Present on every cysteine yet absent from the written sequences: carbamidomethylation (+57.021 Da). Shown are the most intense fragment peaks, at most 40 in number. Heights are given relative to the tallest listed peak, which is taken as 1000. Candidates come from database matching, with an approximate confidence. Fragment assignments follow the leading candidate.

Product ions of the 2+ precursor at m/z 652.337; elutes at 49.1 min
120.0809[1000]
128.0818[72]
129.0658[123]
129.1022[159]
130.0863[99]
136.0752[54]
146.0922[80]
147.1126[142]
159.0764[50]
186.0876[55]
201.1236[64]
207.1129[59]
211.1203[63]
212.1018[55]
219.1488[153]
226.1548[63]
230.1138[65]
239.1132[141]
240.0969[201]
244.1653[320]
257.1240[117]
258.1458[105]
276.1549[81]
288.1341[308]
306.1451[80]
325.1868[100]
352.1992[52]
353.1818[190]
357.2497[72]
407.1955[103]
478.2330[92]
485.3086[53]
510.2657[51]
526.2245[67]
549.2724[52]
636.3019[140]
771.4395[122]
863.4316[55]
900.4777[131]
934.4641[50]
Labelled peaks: {"147.11": "y1", "276.15": "y2", "407.20": "y3", "478.23": "y4", "549.27": "y5", "636.30": "y6", "863.43": "y8", "934.46": "y9", "257.12": "b2", "129.10": "y1-H2O", "130.09": "y1-NH3", "258.15": "y2-H2O", "239.11": "b2-H2O", "240.10": "b2-NH3", "352.20": "b3-H2O", "353.18": "b3-NH3", "212.10": "SAA-H2O internal", "230.11": "SAA internal"}
Top candidate: QQLANISAAMEK [firm, 99%]
Theoretical neutral mass: 1302.6602 Da; Share of listed intensity explained: 38%; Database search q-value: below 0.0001; From protein: ATP synthase subunit delta (atpH, B4F0E4); Residues the ladder does not order: N5-I6
Probably co-isolated: ASFVEGTQGALPK/2 at m/z 652.85, with b2 159.08, y2 244.17, b3 306.15, y3 357.25, y5 485.31, y8 771.44, y9 900.48

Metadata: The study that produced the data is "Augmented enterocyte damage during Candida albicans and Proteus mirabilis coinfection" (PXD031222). Species listed for the study: Candida albicans and Proteus mirabilis HI4320. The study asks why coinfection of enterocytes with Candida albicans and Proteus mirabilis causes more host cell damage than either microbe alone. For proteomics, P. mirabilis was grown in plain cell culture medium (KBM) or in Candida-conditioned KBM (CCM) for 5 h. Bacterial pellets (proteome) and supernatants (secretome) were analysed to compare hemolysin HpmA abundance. Pellets were bead-beaten in SDS lysis buffer; supernatants were concentrated on C4 SPE. Proteins were reduced, alkylated, acetone-precipitated and digested with trypsin/LysC. Nano-LC on a 50 cm C18 column, positive ESI, Q Exactive HF data-dependent Top15 HCD, label-free. Recorded for this sample: strain: HI4320; medium: KBM cell culture medium; treatment: none (unconditioned medium); time: 5 h. Digestion: trypsin. For these measurements the instrument was Q Exactive HF.